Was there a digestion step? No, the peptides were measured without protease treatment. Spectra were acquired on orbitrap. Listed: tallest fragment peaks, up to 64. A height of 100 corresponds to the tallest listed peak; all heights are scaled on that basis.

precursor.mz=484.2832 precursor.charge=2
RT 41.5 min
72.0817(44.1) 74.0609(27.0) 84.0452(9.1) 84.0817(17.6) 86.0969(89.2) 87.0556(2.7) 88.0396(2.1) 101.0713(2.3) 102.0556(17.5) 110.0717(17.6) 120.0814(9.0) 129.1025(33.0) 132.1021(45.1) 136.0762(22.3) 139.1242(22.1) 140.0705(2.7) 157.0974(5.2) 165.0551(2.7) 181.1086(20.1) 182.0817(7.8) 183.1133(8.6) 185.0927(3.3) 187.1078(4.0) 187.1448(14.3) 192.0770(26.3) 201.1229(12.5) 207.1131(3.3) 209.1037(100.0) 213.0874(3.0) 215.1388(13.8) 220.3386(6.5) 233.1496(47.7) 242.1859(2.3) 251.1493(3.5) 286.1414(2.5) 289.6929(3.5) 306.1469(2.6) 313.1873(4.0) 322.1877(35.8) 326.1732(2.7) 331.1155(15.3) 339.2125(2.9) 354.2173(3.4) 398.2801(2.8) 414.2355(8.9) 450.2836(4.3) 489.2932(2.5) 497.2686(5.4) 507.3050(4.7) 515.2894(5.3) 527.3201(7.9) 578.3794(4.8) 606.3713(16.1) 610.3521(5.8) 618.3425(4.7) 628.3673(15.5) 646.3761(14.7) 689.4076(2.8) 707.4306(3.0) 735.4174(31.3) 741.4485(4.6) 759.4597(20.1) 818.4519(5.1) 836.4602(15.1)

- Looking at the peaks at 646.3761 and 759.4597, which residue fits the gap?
  A difference of 113.0836 is observed; it matches leucine or isoleucine (L/I), residue mass 113.0841.

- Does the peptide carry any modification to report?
  No, none to report.

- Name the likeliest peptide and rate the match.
  AHIKGVETI (0.99)

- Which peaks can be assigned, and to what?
  b2 209.10 | L/I immonium 86.10 | y2 233.15 | y1 132.10 | V immonium 72.08 | b3 322.19 | internal-GV-CO 129.10 | b7 735.42 | T immonium 74.06 | a2 181.11 | y7 759.46 | H immonium 110.07 | K-NH3 immonium 84.08 | E immonium 102.06 | b6 606.37 | y6-H2O 628.37 | b8 836.46 | y6 646.38 | y2-H2O 215.14 | E-H2O immonium 84.05 | internal-KGVE 414.24 | internal-GV 157.10 | b8-H2O 818.45 | a6 578.38 | b5 507.31 | y7-H2O 741.45 | b4 450.28 | internal-HI 251.15 | internal-GVE 286.14 | b5-H2O 489.29 | internal-IK 242.19

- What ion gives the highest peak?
  The peak at m/z 209.1037 belongs to b2, i.e. the first 2 residues (AH), charge 1+.

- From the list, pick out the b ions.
  b2, b3, b4, b5, b6, b7 and b8.

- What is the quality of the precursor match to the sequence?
  Theoretical m/z 484.2822; mass error +2.1 ppm.

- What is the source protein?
  Dihydrolipoyllysine-residue acetyltransferase component of pyruvate dehydrogenase complex, mitochondrial (DLAT, P10515), residues 529 to 537.